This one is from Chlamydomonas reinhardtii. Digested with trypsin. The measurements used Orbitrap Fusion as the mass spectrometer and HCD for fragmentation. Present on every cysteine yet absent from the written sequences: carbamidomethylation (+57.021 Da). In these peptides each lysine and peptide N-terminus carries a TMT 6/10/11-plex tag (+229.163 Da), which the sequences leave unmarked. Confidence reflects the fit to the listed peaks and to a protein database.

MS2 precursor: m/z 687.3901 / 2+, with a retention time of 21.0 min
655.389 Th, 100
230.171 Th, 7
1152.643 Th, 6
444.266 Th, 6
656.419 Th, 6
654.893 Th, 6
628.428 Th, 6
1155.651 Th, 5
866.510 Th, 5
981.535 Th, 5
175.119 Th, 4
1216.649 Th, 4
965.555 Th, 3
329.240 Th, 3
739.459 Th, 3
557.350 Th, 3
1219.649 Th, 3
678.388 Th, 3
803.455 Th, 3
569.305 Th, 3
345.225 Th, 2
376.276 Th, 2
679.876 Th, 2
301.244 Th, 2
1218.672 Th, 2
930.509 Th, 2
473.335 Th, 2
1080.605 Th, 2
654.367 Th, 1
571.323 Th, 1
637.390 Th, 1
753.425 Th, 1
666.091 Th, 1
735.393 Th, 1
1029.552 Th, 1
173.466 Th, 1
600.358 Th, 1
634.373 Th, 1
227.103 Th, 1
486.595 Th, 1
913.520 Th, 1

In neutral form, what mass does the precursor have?
The value is 1372.766 Da, the product of (m/z − 1.00728) and 2.

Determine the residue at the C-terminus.
Arginine (R)

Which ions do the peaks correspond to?
175.12 (y1), 230.17 (whole tag), 301.24 (a1), 329.24 (b1), 345.23 (y3), 444.27 (b2), 557.35 (b3), 571.32 (y5), 628.43 (a4), 655.39 (prec-CH4SO++), 656.42 (b4), 678.39 (prec-H2O++), 739.46 (b5-CH4SO), 753.43 (y7-CH4SO), 803.46 (b5), 866.51 (y8-CH4SO), 930.51 (y8), 965.56 (b7-CH4SO), 981.54 (y9-CH4SO), 1029.55 (b7)

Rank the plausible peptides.
VDLVM[Oxidation]PEVAR, confident

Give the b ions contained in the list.
b1, b2, b3, b4, b5 and b7.

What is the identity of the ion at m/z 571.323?
At m/z 571.323: y5, corresponding to the last 5 residues (PEVAR), charge 1+.

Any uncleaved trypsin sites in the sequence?
None.

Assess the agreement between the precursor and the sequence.
The m/z calculates to 687.3866, so the error is +5.0 ppm.